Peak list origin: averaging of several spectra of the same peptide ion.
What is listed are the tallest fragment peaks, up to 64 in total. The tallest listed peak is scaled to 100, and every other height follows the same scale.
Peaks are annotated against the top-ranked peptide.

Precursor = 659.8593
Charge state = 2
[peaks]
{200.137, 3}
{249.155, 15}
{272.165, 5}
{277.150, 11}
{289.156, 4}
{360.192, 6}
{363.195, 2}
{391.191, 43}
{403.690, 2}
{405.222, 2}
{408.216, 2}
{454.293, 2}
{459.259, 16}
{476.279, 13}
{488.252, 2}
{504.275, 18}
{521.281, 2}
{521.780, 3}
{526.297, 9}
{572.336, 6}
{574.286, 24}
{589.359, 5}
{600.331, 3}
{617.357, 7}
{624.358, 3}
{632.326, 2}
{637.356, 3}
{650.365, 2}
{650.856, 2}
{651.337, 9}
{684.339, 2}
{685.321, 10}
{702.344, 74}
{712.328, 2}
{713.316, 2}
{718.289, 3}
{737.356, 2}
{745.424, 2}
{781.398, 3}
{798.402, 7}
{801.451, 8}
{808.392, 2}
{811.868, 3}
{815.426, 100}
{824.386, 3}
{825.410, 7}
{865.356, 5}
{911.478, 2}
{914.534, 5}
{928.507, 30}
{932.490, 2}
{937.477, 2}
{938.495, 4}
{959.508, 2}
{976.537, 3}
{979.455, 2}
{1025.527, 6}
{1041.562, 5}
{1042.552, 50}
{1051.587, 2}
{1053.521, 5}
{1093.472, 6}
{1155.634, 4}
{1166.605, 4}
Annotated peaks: y7+ (815.426), y6+ (702.344), y9+ (1042.552), b3+ (391.191), y8+ (928.507), y5+ (574.286), b4+ (504.275), y4+ (459.259), a2+ (249.155), a4+ (476.279), b2+ (277.150), y6-NH3+ (685.321), parent-NH3++ (651.337), b5+ (617.357), y7-NH3+ (798.402), y9-NH3+ (1025.527), y3+ (360.192), a5+ (589.359), y10+ (1155.634), y2+ (289.156), y9++ (521.780), b5-NH3+ (600.331), b6+ (745.424), y6-H2O+ (684.339), y7++ (408.216), y8-NH3+ (911.478), b8+ (959.508), int. LNIL (454.293), a3+ (363.195)
Peptide: YLNILQDVANR (prob. 99%)
Modifications: none
Calculated mass: 1317.7041 Da
Share of listed intensity explained: 79%
Residues whose order the peaks leave open: N10-R11

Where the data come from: The sample comes from Zea mays. The peptide ions were fragmented by CID.